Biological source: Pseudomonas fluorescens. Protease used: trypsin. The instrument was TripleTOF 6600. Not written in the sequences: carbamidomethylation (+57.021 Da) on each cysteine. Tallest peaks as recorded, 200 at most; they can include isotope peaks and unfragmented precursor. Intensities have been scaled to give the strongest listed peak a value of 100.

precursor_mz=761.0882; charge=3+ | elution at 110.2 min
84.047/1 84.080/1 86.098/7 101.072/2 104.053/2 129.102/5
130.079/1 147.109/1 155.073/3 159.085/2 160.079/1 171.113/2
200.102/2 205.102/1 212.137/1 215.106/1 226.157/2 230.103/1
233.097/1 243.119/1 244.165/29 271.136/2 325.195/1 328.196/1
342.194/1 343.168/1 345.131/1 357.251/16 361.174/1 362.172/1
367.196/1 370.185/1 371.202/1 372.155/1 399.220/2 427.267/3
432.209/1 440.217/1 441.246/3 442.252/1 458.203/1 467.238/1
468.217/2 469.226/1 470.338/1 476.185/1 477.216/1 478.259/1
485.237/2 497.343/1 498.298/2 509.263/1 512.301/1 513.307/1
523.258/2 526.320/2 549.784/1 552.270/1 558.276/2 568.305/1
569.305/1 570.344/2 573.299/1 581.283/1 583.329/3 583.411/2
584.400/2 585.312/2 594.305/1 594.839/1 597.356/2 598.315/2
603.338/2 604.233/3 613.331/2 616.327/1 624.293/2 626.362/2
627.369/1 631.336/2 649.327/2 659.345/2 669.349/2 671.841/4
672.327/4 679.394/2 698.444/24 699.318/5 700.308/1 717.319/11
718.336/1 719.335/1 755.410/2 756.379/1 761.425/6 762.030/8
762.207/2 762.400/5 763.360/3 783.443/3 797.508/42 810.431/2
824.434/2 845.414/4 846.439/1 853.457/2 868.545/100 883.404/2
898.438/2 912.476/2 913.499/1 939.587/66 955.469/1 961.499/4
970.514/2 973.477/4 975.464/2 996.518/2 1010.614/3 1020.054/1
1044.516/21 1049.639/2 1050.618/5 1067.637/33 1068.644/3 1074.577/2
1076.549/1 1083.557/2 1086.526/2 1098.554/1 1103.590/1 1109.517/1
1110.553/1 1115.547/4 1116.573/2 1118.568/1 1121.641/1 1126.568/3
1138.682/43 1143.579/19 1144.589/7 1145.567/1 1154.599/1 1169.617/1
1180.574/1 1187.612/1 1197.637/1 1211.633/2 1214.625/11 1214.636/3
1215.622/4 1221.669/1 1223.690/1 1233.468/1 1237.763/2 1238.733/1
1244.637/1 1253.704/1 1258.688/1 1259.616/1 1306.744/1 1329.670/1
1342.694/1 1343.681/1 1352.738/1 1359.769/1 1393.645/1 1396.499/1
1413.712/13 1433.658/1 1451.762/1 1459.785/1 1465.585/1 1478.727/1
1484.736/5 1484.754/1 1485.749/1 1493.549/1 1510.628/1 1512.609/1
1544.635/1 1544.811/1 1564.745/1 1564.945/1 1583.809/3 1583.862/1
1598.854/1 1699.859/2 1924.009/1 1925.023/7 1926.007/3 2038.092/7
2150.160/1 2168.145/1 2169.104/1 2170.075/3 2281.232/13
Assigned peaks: 84.08: imm. K-NH3; 86.10: imm. L/I; 104.05: imm. M; 129.10: y1-H2O; 171.11: int. AV; 200.10: int. QA; 205.10: a2; 233.10: b2; 244.17: y2; 328.20: int. KQA; 357.25: y3; 399.22: int. AVDL; 427.27: int. KQAV; 470.34: y4; 476.19: b4; 485.24: int. QDQL; 583.41: y5; 604.23: b5; 671.84: b12^2+; 698.44: y6; 699.32: b6-H2O; 700.31: b6-NH3; 717.32: b6; 755.41: precursor-NH3^3+; 797.51: y7; 845.41: b7; 868.55: y8; 939.59: y9; 955.47: b8-H2O; 973.48: b8; 1044.52: b9; 1049.64: y10-H2O; 1050.62: y10-NH3; 1067.64: y10; 1068.64: y10 isotope; 1121.64: y11-NH3; 1126.57: b10-NH3; 1138.68: y11; 1143.58: b10; 1144.59: b10 isotope; 1214.63: b11; 1215.62: b11 isotope; 1237.76: y12; 1342.69: b12; 1413.71: b13; 1484.74: b14; 1485.75: b14 isotope; 1564.95: y15; 1583.81: b15; 1925.02: b18; 2038.09: b19
Putative IDs:
1. MTQDQLKQAVAQAAVDLILPK: secure, 99%
Modifications: none; Elemental formula: C100H173N27O31S; Theoretical neutral mass: 2280.2512 Da; Precursor mass error: -3.7 ppm; Share of listed intensity explained: 70%; Bonds covered: 17 of 20; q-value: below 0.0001; From protein: Ribose-5-phosphate isomerase A (rpiA, C3K3R7); Protein positions: 1-21; Measured neutral mass: 2280.243 Da